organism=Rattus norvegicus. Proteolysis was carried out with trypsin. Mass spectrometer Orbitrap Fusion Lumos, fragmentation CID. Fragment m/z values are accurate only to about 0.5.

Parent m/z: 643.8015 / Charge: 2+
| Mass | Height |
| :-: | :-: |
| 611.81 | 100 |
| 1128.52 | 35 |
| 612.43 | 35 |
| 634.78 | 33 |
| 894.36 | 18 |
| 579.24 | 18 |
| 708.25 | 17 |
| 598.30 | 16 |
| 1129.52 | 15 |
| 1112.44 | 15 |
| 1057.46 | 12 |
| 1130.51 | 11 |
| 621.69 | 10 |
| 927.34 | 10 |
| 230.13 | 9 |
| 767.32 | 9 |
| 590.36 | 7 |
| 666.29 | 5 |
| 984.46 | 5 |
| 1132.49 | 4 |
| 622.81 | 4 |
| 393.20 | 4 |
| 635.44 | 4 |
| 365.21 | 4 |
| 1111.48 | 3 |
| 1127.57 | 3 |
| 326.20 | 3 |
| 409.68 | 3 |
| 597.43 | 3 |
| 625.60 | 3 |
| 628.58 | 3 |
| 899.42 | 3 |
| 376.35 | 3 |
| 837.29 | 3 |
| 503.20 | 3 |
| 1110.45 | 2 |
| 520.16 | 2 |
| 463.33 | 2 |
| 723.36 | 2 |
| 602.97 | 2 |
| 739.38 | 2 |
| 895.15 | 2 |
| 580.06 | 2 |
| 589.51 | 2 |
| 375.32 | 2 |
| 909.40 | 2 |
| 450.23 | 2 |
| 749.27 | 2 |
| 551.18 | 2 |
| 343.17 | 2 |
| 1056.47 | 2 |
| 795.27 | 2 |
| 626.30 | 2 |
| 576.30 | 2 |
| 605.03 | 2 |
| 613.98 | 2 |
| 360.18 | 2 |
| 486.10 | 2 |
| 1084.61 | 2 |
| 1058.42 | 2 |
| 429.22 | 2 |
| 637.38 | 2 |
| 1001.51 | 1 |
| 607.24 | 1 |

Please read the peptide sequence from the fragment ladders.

The precursor ion (m/z 643.8015, charge 2+) has a neutral mass of 1285.588 Da.

Take water plus a proton (19.018) as the start and read the y series from the C-terminus:
y? 360.18: +341.16 = a gap, left open
y? 520.16: +159.98 = C(+57.02)
y? 708.25: +188.09 = a gap consistent with G + M, or S + T
y? 837.29: +129.04 = E
y? 894.36: +57.07 = G
Final y -> MH+: 392.24 = Y with the terminal +229.16

Series: b; read from: N-terminus; start: a proton (1.007):
b1 393.20: +392.19 = Y with the terminal +229.16
b? 579.24: +186.04 = a gap consistent with W, or A + D, or E + G, or S + V
b? 666.29: +87.05 = S
b? 767.32: +101.03 = T
b? 927.34: +160.02 = C(+57.02)
b? 984.46: +57.12 = G
b? 1112.44: +127.98 = Q
MH+ minus water minus the last b ion: 156.15 = R

Match: [TMT6plex]-YGESTC[Carbamidomethyl]GQR, calculated mass 1285.592 Da.

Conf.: 99%
Fragment assignments: 360.18 y3 +GQR, 520.16 y4 +C[Carbamidomethyl], 708.25 y6 +ST, 837.29 y7 +E, 894.36 y8 +G, 393.20 b1 +[TMT6plex]-Y, 579.24 b3 +GE, 666.29 b4 +S, 767.32 b5 +T, 927.34 b6 +C[Carbamidomethyl], 984.46 b7 +G, 1112.44 b8 +Q, 503.20 y4-NH3, 365.21 a1, 739.38 a5, 899.42 a6, 634.78 precursor-H2O++, 580.06 b3 isotope